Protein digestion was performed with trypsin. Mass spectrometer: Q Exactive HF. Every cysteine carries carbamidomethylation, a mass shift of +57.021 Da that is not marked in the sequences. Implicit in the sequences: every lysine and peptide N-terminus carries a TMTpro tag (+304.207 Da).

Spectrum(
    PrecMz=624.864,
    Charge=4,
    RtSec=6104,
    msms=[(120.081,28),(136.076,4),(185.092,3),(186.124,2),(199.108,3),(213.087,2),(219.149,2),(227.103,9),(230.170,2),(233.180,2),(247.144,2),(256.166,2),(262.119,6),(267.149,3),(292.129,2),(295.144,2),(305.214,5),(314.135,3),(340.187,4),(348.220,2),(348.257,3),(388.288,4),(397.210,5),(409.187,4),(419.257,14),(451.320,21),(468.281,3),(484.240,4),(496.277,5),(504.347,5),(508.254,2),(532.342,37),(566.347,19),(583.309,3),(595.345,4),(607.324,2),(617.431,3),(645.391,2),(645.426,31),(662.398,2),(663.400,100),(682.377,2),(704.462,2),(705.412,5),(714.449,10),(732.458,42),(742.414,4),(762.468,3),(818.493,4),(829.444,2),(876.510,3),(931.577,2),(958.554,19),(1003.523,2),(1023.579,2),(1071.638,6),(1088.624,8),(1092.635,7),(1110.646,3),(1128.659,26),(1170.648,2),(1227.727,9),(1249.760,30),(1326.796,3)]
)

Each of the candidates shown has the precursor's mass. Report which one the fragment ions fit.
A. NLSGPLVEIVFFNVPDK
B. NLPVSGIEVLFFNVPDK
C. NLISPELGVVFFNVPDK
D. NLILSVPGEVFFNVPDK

NLISPELGVVFFNVPDK, listed as C. A count of matched b and y ions gives 11 for A, 10 for B, 16 for C and 12 for D.

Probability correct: 99%
Fragment ions:
imm(F)	120.081
internal SP	185.092
internal PE-CO	199.108
internal PD	213.087
internal VF-CO	219.149
internal PE	227.103
internal VF	247.144
internal GVV	256.166
internal FN	262.119
internal FF-CO	267.149
internal FF	295.144
cleaved tag	305.214
internal SPE	314.135
internal PEL	340.187
internal PELG	397.210
internal FFN	409.187
b1	419.257
y1	451.320
internal PELGV	496.277
a2	504.347
internal VFFN	508.254
b2	532.342
y2	566.347
internal PELGVV	595.345
a3	617.431
y3-H2O	645.391
b3	645.426
y3	663.400
a4	704.462
b4-H2O	714.449
b4	732.458
y4	762.468
y5	876.510
b6	958.554
y6	1023.579
b7	1071.638
b8-H2O	1110.646
b8	1128.659
y7	1170.648
b9	1227.727
b10	1326.796